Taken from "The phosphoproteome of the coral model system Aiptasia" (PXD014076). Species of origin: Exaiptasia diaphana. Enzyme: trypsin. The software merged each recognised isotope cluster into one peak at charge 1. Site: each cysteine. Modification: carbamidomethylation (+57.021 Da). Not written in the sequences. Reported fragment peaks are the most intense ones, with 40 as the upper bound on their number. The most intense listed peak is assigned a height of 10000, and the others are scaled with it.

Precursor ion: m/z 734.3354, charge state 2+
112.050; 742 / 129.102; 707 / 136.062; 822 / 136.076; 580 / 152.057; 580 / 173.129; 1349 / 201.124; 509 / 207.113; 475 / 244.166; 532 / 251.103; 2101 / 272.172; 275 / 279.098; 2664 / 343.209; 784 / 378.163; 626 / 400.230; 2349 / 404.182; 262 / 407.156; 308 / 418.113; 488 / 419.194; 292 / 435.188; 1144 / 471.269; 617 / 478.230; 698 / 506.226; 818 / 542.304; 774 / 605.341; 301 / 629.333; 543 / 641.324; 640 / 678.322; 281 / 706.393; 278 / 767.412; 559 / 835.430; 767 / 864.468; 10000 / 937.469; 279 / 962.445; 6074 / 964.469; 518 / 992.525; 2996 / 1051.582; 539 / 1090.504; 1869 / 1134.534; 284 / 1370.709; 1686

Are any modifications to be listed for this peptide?
Yes, record phosphorylation on S8.

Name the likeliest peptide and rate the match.
1) DYVGAPGS[Phospho]VAAPQR: 0.99

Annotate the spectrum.
864.47 -> y9-H3PO4, 962.45 -> y9, 992.53 -> y11-H3PO4, 279.10 -> b2, 400.23 -> y3, 251.10 -> a2, 1090.50 -> y11, 435.19 -> b4, 506.23 -> b5, 542.30 -> y5, 478.23 -> a5, 378.16 -> b3, 471.27 -> y4, 136.08 -> Imm-Y, 767.41 -> y8-H3PO4

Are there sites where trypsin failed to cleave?
There are none.

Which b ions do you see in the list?
b2, b3, b4 and b5.

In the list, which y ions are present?
y3, y4, y5, y9 and y11.